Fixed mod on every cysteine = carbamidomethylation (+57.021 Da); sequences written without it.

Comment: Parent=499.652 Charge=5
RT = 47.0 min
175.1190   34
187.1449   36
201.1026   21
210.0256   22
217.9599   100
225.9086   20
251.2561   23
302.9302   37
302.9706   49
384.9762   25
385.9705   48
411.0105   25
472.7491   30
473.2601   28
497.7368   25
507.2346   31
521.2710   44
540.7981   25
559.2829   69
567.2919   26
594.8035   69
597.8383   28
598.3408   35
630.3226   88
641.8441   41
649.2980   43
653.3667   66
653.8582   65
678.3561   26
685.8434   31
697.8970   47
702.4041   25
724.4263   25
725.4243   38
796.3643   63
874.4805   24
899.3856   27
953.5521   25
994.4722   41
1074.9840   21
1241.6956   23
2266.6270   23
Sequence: FSREEFPTLQAAGDQDKAAKER 90%
Modified residues: none; Monoisotopic mass: 2493.2248 Da; Share of listed intensity explained: 31%; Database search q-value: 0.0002; Residues the ladder does not order: F1-E5, P7-T8, L9-Q10, G13-D14, Q15-E21
Peak annotations: [(175.1190, "y1"), (473.2601, "y8++"), (497.7368, "b8++"), (559.2829, "y10++"), (594.8035, "y11++"), (630.3226, "y12++"), (649.2980, "b5"), (685.8434, "y13-NH3++"), (796.3643, "b6"), (994.4722, "b8")]

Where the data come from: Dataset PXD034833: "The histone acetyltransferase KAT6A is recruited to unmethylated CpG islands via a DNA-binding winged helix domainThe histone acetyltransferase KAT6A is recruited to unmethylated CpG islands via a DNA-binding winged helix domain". The sample is from Homo sapiens. Conditions of this sample: strain: HEK293; material: cells; extract: FLAG immunoprecipitation. Cleaved with trypsin. The peptide ions were fragmented by HCD; the mass spectrometer was Q Exactive HF.